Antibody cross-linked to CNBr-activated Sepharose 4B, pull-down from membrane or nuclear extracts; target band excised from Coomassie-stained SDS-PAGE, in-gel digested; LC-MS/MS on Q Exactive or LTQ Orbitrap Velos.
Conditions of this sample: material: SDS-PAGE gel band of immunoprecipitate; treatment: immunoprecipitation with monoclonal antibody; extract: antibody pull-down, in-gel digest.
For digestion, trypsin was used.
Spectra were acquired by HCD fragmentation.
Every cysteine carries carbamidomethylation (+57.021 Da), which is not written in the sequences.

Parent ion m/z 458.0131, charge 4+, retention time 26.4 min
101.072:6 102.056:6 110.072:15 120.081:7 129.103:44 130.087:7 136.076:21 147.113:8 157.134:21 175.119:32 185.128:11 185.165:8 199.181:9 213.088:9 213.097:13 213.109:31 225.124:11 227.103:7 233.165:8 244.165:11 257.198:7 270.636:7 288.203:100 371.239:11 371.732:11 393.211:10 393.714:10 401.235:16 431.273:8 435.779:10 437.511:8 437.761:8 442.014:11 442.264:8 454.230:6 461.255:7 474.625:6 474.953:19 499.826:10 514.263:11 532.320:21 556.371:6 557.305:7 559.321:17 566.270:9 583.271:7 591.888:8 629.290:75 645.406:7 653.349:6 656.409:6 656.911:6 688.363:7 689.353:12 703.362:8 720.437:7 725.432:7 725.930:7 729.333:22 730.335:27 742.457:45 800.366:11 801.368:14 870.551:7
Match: M(ox)EIQEAIKKPLTQKR, low, 50%; or M(ox)EIQEAIKKPITQKR, low, 50%
Leucine and isoleucine cannot be told apart here.
Observed mass: 1828.023 Da
Peak assignments, assuming the first:
175.119 → y1
431.273 → y3
532.320 → y4
645.406 → y5
742.457 → y6
371.732 → y6++
870.551 → y7
435.779 → y7++
499.826 → y8++
556.371 → y9++
591.888 → y10++
656.409 → y11++
720.437 → y12++
725.432 → y6-NH3
213.088 → b2-CH4SO
454.230 → b4-CH4SO
583.271 → b5-CH4SO
442.014 → p-CH4SO++++
442.264 → EAIK internal
101.072 → imm(Q)
102.056 → imm(E)
656.911 → y11++ isotope